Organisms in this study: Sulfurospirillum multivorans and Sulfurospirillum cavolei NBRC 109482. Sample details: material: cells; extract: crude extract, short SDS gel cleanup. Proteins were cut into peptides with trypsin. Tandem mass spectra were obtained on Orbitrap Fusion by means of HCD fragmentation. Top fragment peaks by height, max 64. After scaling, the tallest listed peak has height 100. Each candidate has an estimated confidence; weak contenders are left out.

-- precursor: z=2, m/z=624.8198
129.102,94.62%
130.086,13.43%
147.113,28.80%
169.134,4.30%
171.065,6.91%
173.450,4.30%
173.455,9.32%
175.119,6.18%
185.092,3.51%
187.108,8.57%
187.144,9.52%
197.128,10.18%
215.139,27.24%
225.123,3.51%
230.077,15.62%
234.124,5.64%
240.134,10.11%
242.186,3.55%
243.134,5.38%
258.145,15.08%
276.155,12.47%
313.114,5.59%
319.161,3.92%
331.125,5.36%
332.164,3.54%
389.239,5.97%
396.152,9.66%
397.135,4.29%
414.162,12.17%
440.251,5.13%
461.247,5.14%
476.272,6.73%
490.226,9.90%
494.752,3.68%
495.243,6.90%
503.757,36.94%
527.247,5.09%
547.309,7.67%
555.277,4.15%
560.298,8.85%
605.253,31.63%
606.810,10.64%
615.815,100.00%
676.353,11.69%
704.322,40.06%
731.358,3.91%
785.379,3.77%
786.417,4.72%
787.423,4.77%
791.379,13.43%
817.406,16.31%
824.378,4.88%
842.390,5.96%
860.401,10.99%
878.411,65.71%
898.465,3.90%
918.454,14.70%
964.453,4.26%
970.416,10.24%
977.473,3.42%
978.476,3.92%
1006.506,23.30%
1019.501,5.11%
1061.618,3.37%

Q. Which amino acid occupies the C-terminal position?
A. Lysine (K)

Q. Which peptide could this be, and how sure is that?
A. ELKSDEASLEK, probability 0.99

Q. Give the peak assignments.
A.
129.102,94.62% y1-H2O
130.086,13.43% y1-NH3
147.113,28.80% y1
169.134,4.30% unassigned
171.065,6.91% unassigned
173.450,4.30% unassigned
173.455,9.32% unassigned
175.119,6.18% unassigned
185.092,3.51% unassigned
187.108,8.57% unassigned
187.144,9.52% unassigned
197.128,10.18% unassigned
215.139,27.24% a2
225.123,3.51% b2-H2O
230.077,15.62% unassigned
234.124,5.64% unassigned
240.134,10.11% unassigned
242.186,3.55% internal-LK
243.134,5.38% b2
258.145,15.08% y2-H2O
276.155,12.47% y2
313.114,5.59% unassigned
319.161,3.92% unassigned
331.125,5.36% unassigned
332.164,3.54% unassigned
389.239,5.97% y3
396.152,9.66% unassigned
397.135,4.29% unassigned
414.162,12.17% unassigned
440.251,5.13% b4-H2O
461.247,5.14% unassigned
476.272,6.73% y4
490.226,9.90% unassigned
494.752,3.68% y9-H2O^2
495.243,6.90% y9-NH3^2
503.757,36.94% y9^2
527.247,5.09% unassigned
547.309,7.67% y5
555.277,4.15% b5-H2O
560.298,8.85% y10^2
605.253,31.63% unassigned
606.810,10.64% unassigned
615.815,100.00% p-H2O^2
676.353,11.69% y6
704.322,40.06% unassigned
731.358,3.91% unassigned
785.379,3.77% unassigned
786.417,4.72% unassigned
787.423,4.77% unassigned
791.379,13.43% y7
817.406,16.31% unassigned
824.378,4.88% unassigned
842.390,5.96% b8-H2O
860.401,10.99% b8
878.411,65.71% y8
898.465,3.90% unassigned
918.454,14.70% unassigned
964.453,4.26% unassigned
970.416,10.24% unassigned
977.473,3.42% unassigned
978.476,3.92% unassigned
1006.506,23.30% y9
1019.501,5.11% unassigned
1061.618,3.37% unassigned

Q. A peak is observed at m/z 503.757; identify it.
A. The peak at m/z 503.757 comes from y9^2, that is, the last 9 residues (KSDEASLEK), charge 2+.

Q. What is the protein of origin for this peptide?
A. ABC transporter, ATP-binding protein (SMUL_1355, A0AA86AL48, Sulfurospirillum multivorans), residues 572 to 582.